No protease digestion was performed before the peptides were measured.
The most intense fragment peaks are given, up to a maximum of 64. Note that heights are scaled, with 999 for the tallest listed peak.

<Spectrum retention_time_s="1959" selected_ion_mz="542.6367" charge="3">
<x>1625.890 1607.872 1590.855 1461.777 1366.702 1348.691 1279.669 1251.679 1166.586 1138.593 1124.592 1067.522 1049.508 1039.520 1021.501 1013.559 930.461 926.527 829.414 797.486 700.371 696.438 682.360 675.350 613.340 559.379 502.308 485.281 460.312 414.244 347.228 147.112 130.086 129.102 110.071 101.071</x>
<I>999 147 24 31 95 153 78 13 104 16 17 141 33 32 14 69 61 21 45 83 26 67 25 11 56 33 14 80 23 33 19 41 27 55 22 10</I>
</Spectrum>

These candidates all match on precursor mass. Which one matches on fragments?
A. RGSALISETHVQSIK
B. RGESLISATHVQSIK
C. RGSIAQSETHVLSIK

C
Totals of matched b and y ions: 5 for A, 4 for B and 18 for C.

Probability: 99%
Fragment ions:
147.112  y1
347.228  y3
460.312  y4
559.379  y5
696.438  y6
797.486  y7
926.527  y8
1013.559  y9
414.244  b4
485.281  b5
613.340  b6
700.371  b7
829.414  b8
930.461  b9
1067.522  b10
1166.586  b11
1279.669  b12
1366.702  b13
129.102  y1-H2O
130.086  y1-NH3
1124.592  y10-NH3
682.360  b7-H2O
1049.508  b10-H2O
1348.691  b13-H2O
1461.777  b14-H2O
1039.520  a10
1138.593  a11
1251.679  a12
1625.890  precursor
101.071  Imm-Q
110.071  Imm-H